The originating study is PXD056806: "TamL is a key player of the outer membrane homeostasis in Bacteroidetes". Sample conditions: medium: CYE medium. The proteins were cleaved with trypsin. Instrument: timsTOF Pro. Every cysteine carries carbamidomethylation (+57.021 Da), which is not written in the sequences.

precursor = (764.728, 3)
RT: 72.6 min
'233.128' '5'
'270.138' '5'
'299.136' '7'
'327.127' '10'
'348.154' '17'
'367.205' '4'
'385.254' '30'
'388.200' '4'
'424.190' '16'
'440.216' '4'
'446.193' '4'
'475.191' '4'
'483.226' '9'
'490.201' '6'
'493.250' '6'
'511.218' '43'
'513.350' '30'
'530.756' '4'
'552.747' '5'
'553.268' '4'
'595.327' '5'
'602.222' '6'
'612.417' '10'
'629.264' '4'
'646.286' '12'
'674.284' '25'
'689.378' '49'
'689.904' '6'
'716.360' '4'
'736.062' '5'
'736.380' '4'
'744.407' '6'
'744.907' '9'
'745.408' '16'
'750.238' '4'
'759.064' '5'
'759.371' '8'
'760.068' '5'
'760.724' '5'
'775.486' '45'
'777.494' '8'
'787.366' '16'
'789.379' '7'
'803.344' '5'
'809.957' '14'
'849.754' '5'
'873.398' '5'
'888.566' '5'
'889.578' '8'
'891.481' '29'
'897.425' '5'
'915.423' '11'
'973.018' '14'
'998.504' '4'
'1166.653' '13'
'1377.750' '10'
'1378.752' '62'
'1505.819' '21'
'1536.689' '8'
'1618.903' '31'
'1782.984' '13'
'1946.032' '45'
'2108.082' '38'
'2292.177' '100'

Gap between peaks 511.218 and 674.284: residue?
The gap amounts to 163.066; the matching residue is tyrosine (Y) at residue mass 163.063.

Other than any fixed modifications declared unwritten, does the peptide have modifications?
The answer is no.

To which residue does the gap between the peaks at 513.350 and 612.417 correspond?
That is a gap of 99.067, so it matches valine (V) (residue mass 99.068).

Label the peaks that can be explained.
327.13 internal PND
348.15 b3
385.25 y3
440.22 internal YYL
483.23 a4
511.22 b4
513.35 y4
612.42 y5
646.29 a5
674.28 b5
689.38 y11++
744.41 y12-H2O++
744.91 y12-H2O++ 13C
745.41 y12-H2O++ 13C2
759.37 a6
775.49 y6
787.37 b6
809.96 y13++
888.57 y7
891.48 y14++
915.42 b7
973.02 y15++
1166.65 y9
1377.75 y11
1505.82 y12
1618.90 y13
2108.08 y16
2292.18 precursor

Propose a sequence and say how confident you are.
1. SPYYYLQPNDYIYVKPLR (0.99)

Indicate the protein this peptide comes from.
Wza (wza, A5FN23), residues 213 to 230.

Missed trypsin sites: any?
Count: 0.

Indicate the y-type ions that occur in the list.
y3, y4, y5, y6, y7, y9, y11, y12, y13, y14, y15 and y16.